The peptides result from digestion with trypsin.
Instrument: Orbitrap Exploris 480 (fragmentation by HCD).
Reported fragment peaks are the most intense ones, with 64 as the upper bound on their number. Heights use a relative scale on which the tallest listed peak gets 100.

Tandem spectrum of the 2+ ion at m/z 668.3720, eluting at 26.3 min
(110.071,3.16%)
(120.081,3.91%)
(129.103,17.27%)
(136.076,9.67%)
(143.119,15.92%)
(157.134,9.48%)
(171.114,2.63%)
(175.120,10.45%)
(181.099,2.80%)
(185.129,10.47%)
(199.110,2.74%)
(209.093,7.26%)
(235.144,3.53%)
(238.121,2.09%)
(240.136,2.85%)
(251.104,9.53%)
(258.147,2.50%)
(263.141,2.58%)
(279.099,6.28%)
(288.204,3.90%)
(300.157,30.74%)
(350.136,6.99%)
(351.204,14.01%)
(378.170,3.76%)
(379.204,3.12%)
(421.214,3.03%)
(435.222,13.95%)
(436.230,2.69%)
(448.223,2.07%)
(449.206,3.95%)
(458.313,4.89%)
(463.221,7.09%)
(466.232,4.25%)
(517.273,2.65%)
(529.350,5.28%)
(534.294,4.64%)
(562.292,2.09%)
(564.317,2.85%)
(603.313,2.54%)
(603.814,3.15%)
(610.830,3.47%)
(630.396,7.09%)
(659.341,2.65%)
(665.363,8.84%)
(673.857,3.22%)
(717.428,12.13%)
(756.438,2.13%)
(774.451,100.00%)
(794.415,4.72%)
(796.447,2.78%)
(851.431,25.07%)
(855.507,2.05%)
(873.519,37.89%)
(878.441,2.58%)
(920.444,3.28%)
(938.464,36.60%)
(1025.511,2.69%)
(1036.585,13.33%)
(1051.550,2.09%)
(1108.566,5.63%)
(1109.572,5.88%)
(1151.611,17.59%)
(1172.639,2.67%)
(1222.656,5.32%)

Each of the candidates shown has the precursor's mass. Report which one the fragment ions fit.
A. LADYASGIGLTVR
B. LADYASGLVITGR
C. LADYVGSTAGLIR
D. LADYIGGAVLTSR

Choose C, LADYVGSTAGLIR. Number of matched b and y ions: 8 for A, 8 for B, 15 for C and 8 for D.

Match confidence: near certain, 99%
Matched peaks: 175.120 -> y1, 288.204 -> y2, 458.313 -> y4, 529.350 -> y5, 630.396 -> y6, 717.428 -> y7, 774.451 -> y8, 873.519 -> y9, 1036.585 -> y10, 1151.611 -> y11, 1222.656 -> y12, 185.129 -> b2, 300.157 -> b3, 463.221 -> b4, 562.292 -> b5, 756.438 -> y8-18, 855.507 -> y9-18, 603.313 -> y12-17^2, 157.134 -> a2, 534.294 -> a5, 143.119 -> int. GL-28, 171.114 -> int. GL, 235.144 -> int. YV-28, 251.104 -> int. DY-28, 263.141 -> int. YV, 279.099 -> int. DY, 350.136 -> int. ADY, 378.170 -> int. DYV, 449.206 -> int. ADYV, 136.076 -> imm Y, 603.814 -> y12-17^2 iso1
Probably co-isolated: EPGLSGETEFLR (2+), giving 564.317 -> y4, 665.363 -> y5, 851.431 -> y7, 938.464 -> y8, 1051.550 -> y9, 1108.566 -> y10